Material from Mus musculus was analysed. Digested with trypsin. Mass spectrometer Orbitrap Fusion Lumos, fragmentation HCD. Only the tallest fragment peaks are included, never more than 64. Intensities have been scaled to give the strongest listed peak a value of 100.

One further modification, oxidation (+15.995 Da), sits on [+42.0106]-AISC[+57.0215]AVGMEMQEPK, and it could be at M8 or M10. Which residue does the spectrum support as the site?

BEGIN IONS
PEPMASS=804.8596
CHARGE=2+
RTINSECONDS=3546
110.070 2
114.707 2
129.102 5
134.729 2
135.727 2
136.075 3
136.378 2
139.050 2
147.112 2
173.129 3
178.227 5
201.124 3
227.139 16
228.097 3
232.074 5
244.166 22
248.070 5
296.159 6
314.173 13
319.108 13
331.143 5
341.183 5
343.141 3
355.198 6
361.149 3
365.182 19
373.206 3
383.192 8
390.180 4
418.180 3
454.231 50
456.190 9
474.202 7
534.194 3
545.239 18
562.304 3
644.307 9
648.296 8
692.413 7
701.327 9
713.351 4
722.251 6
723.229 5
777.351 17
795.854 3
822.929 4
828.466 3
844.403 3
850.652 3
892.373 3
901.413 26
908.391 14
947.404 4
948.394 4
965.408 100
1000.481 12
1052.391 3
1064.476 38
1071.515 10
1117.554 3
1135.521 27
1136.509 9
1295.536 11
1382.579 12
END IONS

A fit to y(5) at 648.296 and y(6) at 777.351 is obtained with M10 and not with M8. The modification is located at M10, i.e. [+42.0106]-AISC[+57.0215]AVGMEM[+15.9949]QEPK.

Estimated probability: 99%
Fragment ions: y(1)-H2O 129.10 | y(1) 147.11 | internal-IS-CO 173.13 | internal-IS 201.12 | b(2) 227.14 | internal-C[+57.0215]A 232.07 | y(2) 244.17 | internal-SC[+57.0215] 248.07 | b(3)-H2O 296.16 | b(3) 314.17 | internal-SC[+57.0215]A 319.11 | internal-C[+57.0215]AV 331.14 | y(3)-H2O 355.20 | y(3) 373.21 | b(4)-H2O 456.19 | b(4) 474.20 | b(5) 545.24 | b(6) 644.31 | y(5) 648.30 | b(7) 701.33 | y(6)-CH4SO 713.35 | y(6) 777.35 | precursor-H2O²⁺ 795.85 | y(8)-CH4SO 901.41 | y(7) 908.39 | y(8)-H2O 947.40 | y(8)-NH3 948.39 | y(8) 965.41 | y(9)-CH4SO 1000.48 | y(9) 1064.48 | y(10)-CH4SO 1071.52 | y(10) 1135.52 | y(11) 1295.54 | y(12) 1382.58